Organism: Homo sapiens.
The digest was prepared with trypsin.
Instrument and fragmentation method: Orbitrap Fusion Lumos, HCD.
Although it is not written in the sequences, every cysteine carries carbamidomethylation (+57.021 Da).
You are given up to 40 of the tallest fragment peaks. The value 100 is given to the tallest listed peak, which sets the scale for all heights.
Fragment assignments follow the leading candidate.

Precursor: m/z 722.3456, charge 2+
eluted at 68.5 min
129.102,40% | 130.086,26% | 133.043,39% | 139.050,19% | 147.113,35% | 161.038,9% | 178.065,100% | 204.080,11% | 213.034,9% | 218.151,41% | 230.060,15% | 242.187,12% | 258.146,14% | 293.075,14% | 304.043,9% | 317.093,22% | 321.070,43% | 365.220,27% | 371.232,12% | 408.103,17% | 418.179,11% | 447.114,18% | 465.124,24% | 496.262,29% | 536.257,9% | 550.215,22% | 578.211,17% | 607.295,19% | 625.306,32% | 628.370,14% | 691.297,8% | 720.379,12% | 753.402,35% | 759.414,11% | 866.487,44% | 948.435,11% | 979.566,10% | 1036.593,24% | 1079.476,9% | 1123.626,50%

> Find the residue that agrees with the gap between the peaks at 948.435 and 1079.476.
A difference of 131.041 is observed; it matches methionine (M), residue mass 131.040.

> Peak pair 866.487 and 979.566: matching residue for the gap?
Observed 113.079, residue mass 113.084, matched to leucine or isoleucine (L/I).

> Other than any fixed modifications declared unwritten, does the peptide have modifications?
No.

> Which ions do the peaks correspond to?
147.113 = y1 | 218.151 = y2 | 365.220 = y3 | 496.262 = y4 | 625.306 = y5 | 753.402 = y6 | 866.487 = y7 | 979.566 = y8 | 1036.593 = y9 | 1123.626 = y10 | 321.070 = b2 | 408.103 = b3 | 465.124 = b4 | 578.211 = b5 | 691.297 = b6 | 948.435 = b8 | 1079.476 = b9 | 129.102 = y1-H2O | 130.086 = y1-NH3 | 607.295 = y5-H2O | 447.114 = b4-H2O | 133.043 = a1 | 293.075 = a2 | 550.215 = a5 | 242.187 = int. LK | 258.146 = int. KE | 371.232 = int. LKE | 418.179 = int. CSGI | 536.257 = int. KEMF

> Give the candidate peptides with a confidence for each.
CCSGILKEMFAK
Confidence: firm

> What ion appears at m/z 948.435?
The peak at m/z 948.435 is the ion b8, which here means the first 8 residues (CCSGILKE), charge 1+.

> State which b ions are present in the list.
b2, b3, b4, b5, b6, b8 and b9.